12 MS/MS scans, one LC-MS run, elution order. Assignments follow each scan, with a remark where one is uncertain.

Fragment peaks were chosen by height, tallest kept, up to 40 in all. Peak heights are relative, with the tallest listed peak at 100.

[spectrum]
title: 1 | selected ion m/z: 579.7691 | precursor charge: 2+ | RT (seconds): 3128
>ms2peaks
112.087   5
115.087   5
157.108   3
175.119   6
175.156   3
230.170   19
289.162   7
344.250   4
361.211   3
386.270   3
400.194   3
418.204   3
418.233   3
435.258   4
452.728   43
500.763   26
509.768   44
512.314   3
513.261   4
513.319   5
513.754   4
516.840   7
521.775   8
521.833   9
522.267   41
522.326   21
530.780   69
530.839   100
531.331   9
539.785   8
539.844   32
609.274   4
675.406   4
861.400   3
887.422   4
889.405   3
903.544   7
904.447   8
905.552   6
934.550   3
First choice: [TMT6plex]-MGS[Phospho]REGGR
Posterior probability: 0.99
Protein: Uncharacterized protein (CHLRE_02g097227v5, A0A2K3E239) | Observed mass: 1157.524 Da
Annotated peaks:
immonium R-NH3 112.087
y1-H2O 157.108
y1 175.119
whole tag 230.170
y3 289.162
b1 361.211
y4-H2O 400.194
y4 418.204
b2 418.233
p-H3PO4^2 530.780

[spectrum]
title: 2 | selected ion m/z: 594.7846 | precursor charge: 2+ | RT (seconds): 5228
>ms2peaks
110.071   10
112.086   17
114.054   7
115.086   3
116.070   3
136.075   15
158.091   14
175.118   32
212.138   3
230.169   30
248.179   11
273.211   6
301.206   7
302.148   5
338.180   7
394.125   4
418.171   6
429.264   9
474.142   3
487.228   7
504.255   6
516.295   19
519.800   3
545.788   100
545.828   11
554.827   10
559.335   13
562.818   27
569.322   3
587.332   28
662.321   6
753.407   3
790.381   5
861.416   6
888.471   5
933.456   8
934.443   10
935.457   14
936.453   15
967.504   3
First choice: [TMT6plex]-AQSAPS[Phospho]YR
Posterior probability: 0.99
Protein: Uncharacterized protein (CHLRE_12g517050v5, A8J6A9) | Observed mass: 1187.555 Da
Annotated peaks:
immonium R-NH3 112.086
immonium Y 136.075
y1-NH3 158.091
y1 175.118
whole tag 230.169
a1 273.211
b1 301.206
y2 338.180
b2 429.264
y4-H3PO4 504.255
b3 516.295
p-H3PO4^2 545.788
a4 559.335
b4-H2O 569.322
b4 587.332
y6-H3PO4 662.321
b6-H3PO4 753.407
y7-H3PO4 790.381

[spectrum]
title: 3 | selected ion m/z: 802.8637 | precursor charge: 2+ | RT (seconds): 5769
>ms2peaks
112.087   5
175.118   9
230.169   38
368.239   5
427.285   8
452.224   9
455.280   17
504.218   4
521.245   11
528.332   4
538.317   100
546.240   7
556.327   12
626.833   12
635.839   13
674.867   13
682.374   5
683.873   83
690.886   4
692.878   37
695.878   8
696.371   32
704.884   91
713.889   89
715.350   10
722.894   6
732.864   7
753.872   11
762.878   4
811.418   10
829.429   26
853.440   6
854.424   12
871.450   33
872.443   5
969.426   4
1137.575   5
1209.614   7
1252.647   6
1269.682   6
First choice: [TMT6plex]-PQT[Phospho]PPRS[Phospho]GGYR
Posterior probability: 0.99
Protein: Cilia- and flagella-associated protein 45 (CFAP45, A8I9E8) | Observed mass: 1603.713 Da
Annotated peaks:
immonium R-NH3 112.087
y1 175.118
whole tag 230.169
a2 427.285
y4 452.224
b2 455.280
y5-H3PO4 521.245
b3-H3PO4 538.317
b4-H2O 715.350
p-H3PO4^2 753.872
y8-H3PO4 871.450
y8 969.426

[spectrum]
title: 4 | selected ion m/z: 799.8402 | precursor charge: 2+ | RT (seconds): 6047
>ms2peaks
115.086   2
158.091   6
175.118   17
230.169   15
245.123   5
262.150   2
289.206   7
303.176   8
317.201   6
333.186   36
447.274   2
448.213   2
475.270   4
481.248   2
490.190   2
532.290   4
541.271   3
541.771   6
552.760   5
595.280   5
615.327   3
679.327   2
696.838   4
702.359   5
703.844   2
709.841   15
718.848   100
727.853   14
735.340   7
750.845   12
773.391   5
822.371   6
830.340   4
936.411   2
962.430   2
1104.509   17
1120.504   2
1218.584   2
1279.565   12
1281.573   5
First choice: [TMT6plex]-SGTGM[Oxidation]SAS[Phospho]FDASR
Posterior probability: 0.85
Next best: [TMT6plex]-SGTGM[Oxidation]S[Phospho]ASFDASR [0.15]
Protein: Uncharacterized protein (CHLRE_03g143827v5, A0A2K3DV21) | Observed mass: 1597.666 Da
Annotated peaks (top candidate):
y1-NH3 158.091
y1 175.118
whole tag 230.169
y2-NH3 245.123
y2 262.150
a1 289.206
b1 317.201
y3 333.186
a3 447.274
y4 448.213
b3 475.270
b4 532.290
y5 595.280
b5-CH4SO 615.327
b5 679.327
b6-CH4SO 702.359
y7-H3PO4 735.340
p-H3PO4^2 750.845
b7-CH4SO 773.391
y8-H3PO4 822.371

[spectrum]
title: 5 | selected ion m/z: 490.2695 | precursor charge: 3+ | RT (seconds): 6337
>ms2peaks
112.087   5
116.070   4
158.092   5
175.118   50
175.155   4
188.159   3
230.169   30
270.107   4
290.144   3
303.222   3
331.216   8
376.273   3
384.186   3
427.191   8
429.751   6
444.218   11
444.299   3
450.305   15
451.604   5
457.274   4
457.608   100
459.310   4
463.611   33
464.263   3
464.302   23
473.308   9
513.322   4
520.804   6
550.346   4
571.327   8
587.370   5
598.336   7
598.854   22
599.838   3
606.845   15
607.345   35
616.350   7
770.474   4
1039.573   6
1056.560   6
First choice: [TMT6plex]-TLS[Phospho]GK[TMT6plex]PGDR
Posterior probability: 0.99
Protein: Calcium-transporting ATPase (CHLRE_12g505350v5, A0A2K3D2Z5) | Observed mass: 1467.787 Da
Annotated peaks:
immonium R-NH3 112.087
y1-NH3 158.092
y1 175.118
whole tag 230.169
internal PGD 270.107
y2 290.144
a1 303.222
b1 331.216
y4-NH3 427.191
y6^2 429.751
y4 444.218
b2 444.299
p-H3PO4^3 457.608
y7-H3PO4^2 464.263
b5-H3PO4^2 464.302
b3-H3PO4 513.322
y8-H3PO4^2 520.804
b8-H3PO4^2 598.854

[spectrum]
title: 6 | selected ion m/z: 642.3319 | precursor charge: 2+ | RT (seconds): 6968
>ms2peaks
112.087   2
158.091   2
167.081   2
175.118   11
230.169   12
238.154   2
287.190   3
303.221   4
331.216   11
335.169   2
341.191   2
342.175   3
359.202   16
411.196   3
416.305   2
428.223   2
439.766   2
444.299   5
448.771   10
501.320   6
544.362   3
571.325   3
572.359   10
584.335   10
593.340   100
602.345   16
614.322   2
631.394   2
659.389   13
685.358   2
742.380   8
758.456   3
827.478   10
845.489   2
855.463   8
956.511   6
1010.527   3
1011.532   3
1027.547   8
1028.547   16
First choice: [TMT6plex]-TLGASVS[Phospho]PSR
Posterior probability: 0.98
Protein: Central pair complex 1 (CPC1, Q6J4H1) | Observed mass: 1282.649 Da
Annotated peaks:
immonium R-NH3 112.087
y1-NH3 158.091
y1 175.118
whole tag 230.169
a1 303.221
b1 331.216
y3-H2O 341.191
y3-NH3 342.175
y3 359.202
a2 416.305
y4-H3PO4 428.223
b2 444.299
b3 501.320
a4 544.362
b4 572.359
p-H3PO4^2 593.340
y6-H3PO4 614.322
a5 631.394
b5 659.389
y7-H3PO4 685.358
y8-H3PO4 742.380
b6 758.456
b7-H3PO4 827.478
y9-H3PO4 855.463

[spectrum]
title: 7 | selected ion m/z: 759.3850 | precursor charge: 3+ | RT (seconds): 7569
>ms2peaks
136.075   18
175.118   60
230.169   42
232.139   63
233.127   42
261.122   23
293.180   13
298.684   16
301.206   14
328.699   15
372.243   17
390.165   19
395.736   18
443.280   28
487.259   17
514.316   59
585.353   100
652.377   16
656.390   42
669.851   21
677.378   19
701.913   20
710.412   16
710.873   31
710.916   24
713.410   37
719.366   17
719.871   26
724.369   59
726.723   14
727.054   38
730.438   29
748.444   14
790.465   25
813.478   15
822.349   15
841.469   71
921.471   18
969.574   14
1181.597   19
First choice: [TMT6plex]-AAAAAAGQPYESAPPS[Phospho]PVRR
Posterior probability: 0.98
Protein: Uncharacterized protein (CHLRE_06g275950v5, A0A2K3DNN1) | Observed mass: 2275.133 Da
Annotated peaks:
immonium Y 136.075
y1 175.118
whole tag 230.169
internal PY-CO 233.127
internal PY 261.122
y5-H3PO4^2 298.684
b1 301.206
b2 372.243
internal PYE 390.165
y7-H3PO4^2 395.736
b3 443.280
b4 514.316
b5 585.353
b6 656.390
b7 713.410
p-H3PO4^3 726.723
y7-H3PO4 790.465
a8 813.478
b8 841.469

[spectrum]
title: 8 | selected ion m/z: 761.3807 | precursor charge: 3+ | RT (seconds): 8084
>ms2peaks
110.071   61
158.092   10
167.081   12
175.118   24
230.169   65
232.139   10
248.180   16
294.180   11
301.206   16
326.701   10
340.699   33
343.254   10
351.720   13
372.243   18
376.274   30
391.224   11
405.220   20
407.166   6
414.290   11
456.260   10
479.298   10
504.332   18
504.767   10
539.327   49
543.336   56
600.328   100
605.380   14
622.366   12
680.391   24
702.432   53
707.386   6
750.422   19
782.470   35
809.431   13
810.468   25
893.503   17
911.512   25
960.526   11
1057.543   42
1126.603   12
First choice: [TMT6plex]-AAGGGGPITM[Oxidation]PS[Phospho]GGGSPTQK[TMT6plex]
Posterior probability: 0.70
Next best: [TMT6plex]-AAGGGGPITM[Oxidation]PSGGGS[Phospho]PTQK[TMT6plex] [0.25]
Protein: Kinesin-like protein FLA10 (FLA10, P46869) | Observed mass: 2281.120 Da
Annotated peaks (top candidate):
whole tag 230.169
b1 301.206
y4^2 351.720
b2 372.243
y1 376.274
y2 504.332
b6 600.328
y3 605.380
y4 702.432
a8 782.470
b8 810.468
b9-H2O 893.503
b9 911.512
y8 960.526
y10-H3PO4 1126.603

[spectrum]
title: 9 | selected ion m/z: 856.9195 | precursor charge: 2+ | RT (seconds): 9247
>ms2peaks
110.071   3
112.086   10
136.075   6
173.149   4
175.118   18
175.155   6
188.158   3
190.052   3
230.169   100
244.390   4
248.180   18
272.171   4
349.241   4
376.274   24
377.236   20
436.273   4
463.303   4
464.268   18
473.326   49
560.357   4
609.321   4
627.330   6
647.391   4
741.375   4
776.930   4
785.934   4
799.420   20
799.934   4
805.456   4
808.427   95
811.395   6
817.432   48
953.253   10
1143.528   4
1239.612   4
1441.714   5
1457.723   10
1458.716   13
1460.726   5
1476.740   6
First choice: [TMT6plex]-FSYNS[Phospho]GTSSPK[TMT6plex]
Posterior probability: 0.98
Protein: Uncharacterized protein (CHLRE_09g415650v5, A0A2K3DFZ1) | Observed mass: 1711.824 Da
Annotated peaks:
immonium Y 136.075
whole tag 230.169
a1 349.241
y1 376.274
b1 377.236
a2 436.273
b2 464.268
y2 473.326
y3 560.357
b3-H2O 609.321
b3 627.330
y4 647.391
b4 741.375
y6 805.456

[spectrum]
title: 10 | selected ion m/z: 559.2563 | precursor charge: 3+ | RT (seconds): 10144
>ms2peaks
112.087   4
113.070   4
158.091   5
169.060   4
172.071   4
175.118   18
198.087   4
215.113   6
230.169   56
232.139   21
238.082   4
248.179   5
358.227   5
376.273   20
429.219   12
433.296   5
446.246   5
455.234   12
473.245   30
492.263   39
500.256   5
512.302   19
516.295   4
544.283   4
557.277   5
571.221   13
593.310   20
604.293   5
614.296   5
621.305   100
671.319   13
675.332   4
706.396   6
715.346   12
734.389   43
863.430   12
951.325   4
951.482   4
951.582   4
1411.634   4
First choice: [TMT6plex]-FDELEGGGAGT[Phospho]TGR
Posterior probability: 0.55
Next best: [TMT6plex]-FDELEGGGAGTT[Phospho]GR [0.45]
Protein: Uncharacterized protein (CHLRE_01g012800v5, A8HPD5) | Observed mass: 1674.747 Da
Annotated peaks (top candidate):
immonium R-NH3 112.087
y1-NH3 158.091
internal GGG 172.071
y1 175.118
y2-NH3 215.113
whole tag 230.169
y2 232.139
y5-H3PO4 473.245
b2 492.263
y6-H3PO4 544.283
y5 571.221
a3 593.310
b3 621.305
a4 706.396
y9-H3PO4 715.346
b4 734.389
b5 863.430

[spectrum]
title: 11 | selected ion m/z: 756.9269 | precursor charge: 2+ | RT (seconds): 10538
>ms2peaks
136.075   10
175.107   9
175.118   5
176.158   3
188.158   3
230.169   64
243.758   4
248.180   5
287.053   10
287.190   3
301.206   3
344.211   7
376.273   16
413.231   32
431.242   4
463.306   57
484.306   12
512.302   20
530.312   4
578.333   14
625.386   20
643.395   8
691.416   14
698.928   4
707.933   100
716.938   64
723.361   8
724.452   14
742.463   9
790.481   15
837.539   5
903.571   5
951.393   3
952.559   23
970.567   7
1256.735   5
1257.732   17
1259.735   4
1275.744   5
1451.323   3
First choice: [TMT6plex]-GGS[Phospho]VIVIDSK[TMT6plex]
Posterior probability: 0.99
Protein: Thioredoxin H-type (TRXH, P80028) | Observed mass: 1511.839 Da
Annotated peaks:
whole tag 230.169
b1 287.190
b2 344.211
y1 376.273
b3-H3PO4 413.231
y2 463.306
b4-H3PO4 512.302
y3 578.333
b5-H3PO4 625.386
y4 691.416
p-H3PO4^2 707.933
b5 723.361
b6-H3PO4 724.452
y5 790.481
b7-H3PO4 837.539
y6 903.571
b8-H3PO4 952.559

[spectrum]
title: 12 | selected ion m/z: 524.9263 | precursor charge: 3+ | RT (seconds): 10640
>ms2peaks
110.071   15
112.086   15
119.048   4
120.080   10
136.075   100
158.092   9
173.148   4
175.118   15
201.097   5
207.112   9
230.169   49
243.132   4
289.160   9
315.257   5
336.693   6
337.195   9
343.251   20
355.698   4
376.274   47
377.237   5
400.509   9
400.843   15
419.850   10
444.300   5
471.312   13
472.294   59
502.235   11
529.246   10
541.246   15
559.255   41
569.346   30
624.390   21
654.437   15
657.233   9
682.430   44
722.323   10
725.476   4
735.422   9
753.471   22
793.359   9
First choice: [TMT6plex]-LEPLAYGGSS[Phospho]GGR
Posterior probability: 0.60
Next best: [TMT6plex]-LEPLAYGGS[Phospho]SGGR [0.40]
Protein: Flagellar associated protein (CHLRE_02g077600v5, A0A2K3E0D7) | Observed mass: 1571.757 Da
Annotated peaks (top candidate):
immonium R-NH3 112.086
immonium Y 136.075
y1-NH3 158.092
y1 175.118
whole tag 230.169
y3 289.160
a1 315.257
b1 343.251
a2 444.300
b2 472.294
y6-H3PO4 502.235
y7-H3PO4 559.255
b3 569.346
a4 654.437
y7 657.233
b4 682.430
y8-H3PO4 722.323
a5 725.476
b5 753.471
y9-H3PO4 793.359

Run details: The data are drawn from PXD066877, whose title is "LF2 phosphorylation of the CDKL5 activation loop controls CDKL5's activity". The analysed material came from Chlamydomonas reinhardtii. Recorded for this sample: method: TMT 6-plex, Q Exactive Plus. The digest was prepared with trypsin. Precursors were fragmented using HCD.